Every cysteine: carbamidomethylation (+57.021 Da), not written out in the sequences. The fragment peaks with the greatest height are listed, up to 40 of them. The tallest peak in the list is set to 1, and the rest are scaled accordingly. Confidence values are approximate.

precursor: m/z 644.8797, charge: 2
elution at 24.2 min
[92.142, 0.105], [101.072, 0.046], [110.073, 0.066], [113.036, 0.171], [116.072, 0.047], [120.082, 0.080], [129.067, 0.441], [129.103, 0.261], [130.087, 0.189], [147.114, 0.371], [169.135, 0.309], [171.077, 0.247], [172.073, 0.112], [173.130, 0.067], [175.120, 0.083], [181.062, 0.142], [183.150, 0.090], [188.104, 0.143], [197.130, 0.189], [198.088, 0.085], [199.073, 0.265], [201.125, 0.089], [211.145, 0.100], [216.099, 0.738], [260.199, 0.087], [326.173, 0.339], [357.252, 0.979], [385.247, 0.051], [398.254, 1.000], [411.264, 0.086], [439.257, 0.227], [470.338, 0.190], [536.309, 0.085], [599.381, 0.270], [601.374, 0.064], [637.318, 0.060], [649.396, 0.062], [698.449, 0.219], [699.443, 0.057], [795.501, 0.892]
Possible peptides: unknown
Precursor neutral mass: 1287.745 Da

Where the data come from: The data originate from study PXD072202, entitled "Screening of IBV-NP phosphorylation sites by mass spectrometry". Species in the dataset: Influenza B virus and Influenza B virus (B/Yamanashi/61/2008). Conditions of this sample: strain: B/Yamanashi/61/2008; extract: in-gel tryptic digest. Enzyme used for proteolysis: trypsin. The peptides were measured on Q Exactive.